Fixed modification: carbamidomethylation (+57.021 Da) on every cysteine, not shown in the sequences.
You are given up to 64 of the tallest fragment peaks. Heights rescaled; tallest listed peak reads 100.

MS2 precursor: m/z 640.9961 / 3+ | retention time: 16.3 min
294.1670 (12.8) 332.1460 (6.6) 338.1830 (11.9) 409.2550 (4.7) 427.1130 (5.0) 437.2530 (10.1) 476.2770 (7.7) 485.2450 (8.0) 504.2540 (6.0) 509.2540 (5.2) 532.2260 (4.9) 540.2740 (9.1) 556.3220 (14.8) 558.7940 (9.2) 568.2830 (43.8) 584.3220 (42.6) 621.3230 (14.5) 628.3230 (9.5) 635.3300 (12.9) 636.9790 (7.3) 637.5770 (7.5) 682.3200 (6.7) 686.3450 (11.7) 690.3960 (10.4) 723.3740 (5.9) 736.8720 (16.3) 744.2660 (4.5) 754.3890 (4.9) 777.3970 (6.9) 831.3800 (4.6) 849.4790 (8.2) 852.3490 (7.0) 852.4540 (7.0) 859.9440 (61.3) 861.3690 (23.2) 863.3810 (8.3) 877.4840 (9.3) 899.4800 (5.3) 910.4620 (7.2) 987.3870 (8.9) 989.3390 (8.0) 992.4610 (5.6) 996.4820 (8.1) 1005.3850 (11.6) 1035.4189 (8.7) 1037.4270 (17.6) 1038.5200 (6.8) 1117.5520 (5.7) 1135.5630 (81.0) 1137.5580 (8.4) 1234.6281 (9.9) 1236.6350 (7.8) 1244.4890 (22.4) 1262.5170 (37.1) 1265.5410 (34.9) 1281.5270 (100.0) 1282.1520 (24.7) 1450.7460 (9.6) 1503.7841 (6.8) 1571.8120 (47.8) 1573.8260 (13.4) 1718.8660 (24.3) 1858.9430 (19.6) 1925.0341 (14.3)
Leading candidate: TTFVTHVPCTSCAAIKK
Certainty: almost certain, 99%
Chemical formula: C83H137N23O25S2 | Mass error: +3.5 ppm | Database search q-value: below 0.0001 | From protein: Stabilin-1 (STAB1, Q9NY15)
Matched peaks: y6+ = 690.40; y9+ = 1038.52; y10+ = 1135.56; y10++ = 568.28; y11+ = 1234.63; y12++ = 686.35; y13++ = 736.87; y14+ = 1571.81; y15+ = 1718.87; y15++ = 859.94; y16++ = 910.46; y10-H2O+ = 1117.55; y14-H2O++ = 777.40; precursor-NH3+++ = 635.33; int(VTH) = 338.18; int(VTHV) = 437.25

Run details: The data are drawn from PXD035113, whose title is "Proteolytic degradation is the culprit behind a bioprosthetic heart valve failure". Organism: Homo sapiens. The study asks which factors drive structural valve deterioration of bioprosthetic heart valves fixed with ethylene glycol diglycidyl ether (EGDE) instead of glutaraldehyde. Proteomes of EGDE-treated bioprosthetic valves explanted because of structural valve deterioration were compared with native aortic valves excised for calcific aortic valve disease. Proteolytic enzyme: trypsin. Data acquired on maXis.